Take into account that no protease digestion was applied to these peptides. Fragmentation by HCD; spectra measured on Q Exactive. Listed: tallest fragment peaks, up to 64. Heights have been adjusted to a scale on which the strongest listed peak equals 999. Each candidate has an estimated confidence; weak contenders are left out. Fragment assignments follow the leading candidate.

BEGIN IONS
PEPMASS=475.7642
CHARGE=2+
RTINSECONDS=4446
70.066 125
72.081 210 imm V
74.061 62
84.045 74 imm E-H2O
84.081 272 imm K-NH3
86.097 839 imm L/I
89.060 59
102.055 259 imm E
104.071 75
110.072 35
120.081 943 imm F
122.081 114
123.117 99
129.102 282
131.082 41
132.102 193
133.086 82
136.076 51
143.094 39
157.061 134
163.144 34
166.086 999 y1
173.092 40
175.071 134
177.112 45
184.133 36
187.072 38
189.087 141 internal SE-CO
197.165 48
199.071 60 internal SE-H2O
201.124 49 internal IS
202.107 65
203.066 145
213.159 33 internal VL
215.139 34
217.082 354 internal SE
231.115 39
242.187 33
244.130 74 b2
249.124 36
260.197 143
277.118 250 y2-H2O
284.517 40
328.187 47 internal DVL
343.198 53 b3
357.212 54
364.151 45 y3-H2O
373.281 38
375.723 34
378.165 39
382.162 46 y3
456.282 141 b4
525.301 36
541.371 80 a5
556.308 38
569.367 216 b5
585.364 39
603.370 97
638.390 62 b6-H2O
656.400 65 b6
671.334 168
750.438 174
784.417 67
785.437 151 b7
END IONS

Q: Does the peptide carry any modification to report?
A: No, there is none to report.

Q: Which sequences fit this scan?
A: KDVLISEF, confident, 99%